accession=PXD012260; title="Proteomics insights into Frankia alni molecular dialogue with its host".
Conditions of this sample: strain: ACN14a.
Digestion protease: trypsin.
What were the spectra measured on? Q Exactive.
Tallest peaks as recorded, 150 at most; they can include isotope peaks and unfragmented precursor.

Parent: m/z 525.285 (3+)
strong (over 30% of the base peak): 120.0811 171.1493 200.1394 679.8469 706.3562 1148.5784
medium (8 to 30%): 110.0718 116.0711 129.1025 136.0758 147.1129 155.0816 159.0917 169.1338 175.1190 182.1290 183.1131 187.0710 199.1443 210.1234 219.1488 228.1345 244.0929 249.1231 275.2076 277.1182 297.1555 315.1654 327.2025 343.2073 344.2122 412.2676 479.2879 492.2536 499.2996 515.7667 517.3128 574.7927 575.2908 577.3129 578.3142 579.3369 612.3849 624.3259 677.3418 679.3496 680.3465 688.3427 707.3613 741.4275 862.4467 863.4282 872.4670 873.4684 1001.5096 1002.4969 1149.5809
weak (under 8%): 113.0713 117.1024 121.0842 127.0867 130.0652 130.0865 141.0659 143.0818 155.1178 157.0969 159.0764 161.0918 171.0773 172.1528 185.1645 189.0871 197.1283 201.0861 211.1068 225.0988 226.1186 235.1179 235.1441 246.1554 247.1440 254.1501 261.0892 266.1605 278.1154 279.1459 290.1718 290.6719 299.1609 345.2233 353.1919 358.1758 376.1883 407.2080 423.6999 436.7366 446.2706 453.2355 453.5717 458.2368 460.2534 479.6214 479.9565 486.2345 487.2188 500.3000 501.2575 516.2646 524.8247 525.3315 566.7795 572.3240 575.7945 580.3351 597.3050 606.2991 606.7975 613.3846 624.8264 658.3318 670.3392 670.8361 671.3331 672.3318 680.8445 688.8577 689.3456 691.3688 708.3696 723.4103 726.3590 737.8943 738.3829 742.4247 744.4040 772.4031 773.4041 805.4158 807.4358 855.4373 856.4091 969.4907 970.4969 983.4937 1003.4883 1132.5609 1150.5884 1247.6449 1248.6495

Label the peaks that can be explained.
147.1129 [y1 +K] | 275.2076 [y2 +K] | 412.2676 [y3 +H] | 499.2996 [y4 +S] | 612.3849 [y5 +L] | 741.4275 [y6 +E] | 872.4670 [y7 +M] | 436.7366 [y7^2] | 1001.5096 [y8 +E] | 501.2575 [y8^2] | 1148.5784 [y9 +F] | 574.7927 [y9^2] | 1247.6449 [y10 +V] | 624.3259 [y10^2] | 737.8943 [y12^2 +VQ] | 199.1443 [b2 +VV] | 327.2025 [b3 +Q] | 129.1025 [y1-18] | 130.0865 [y1-17] | 723.4103 [y6-18] | 855.4373 [y7-17] | 983.4937 [y8-18] | 492.2536 [y8-18^2] | 679.3496 [y11-18^2] | 679.8469 [y11-17^2] | 171.1493 [a2] | 200.1394 [VQ-28 internal] | 219.1488 [VF-28 internal] | 225.0988 [SH internal] | 228.1345 [VQ internal] | 247.1440 [VF internal] | 249.1231 [FE-28 internal] | 261.0892 [EM internal] | 266.1605 [HK internal] | 277.1182 [FE internal] | 353.1919 [SHK internal] | 358.1758 [VFE-18 internal] | 376.1883 [VFE internal] | 110.0718 [imm(H)] | 120.0811 [imm(F)] | 121.0842 [imm(F) 13C] | 172.1528 [a2 13C] | 500.3000 [y4 13C] | 575.2908 [y9^2 13C] | 575.7945 [y9^2 13C2] | 613.3846 [y5 13C] | 624.8264 [y10^2 13C] | 680.3465 [y11-17^2 13C] | 680.8445 [y11-17^2 13C2] | 742.4247 [y6 13C] | 873.4684 [y7 13C] | 1149.5809 [y9 13C] | 1150.5884 [y9 13C2] | 1248.6495 [y10 13C]

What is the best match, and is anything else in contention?
VVQVFEMELSHKK
Reliability: very high, 99%

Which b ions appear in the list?
b2 and b3.

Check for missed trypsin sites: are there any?
1, on the C-terminal side of K12.

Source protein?
SnoaL-like polyketide cyclase (FRAAL4775, Q0RGH1), residues 38 to 50.

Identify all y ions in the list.
y1, y2, y3, y4, y5, y6, y7, y8, y9, y10 and y12.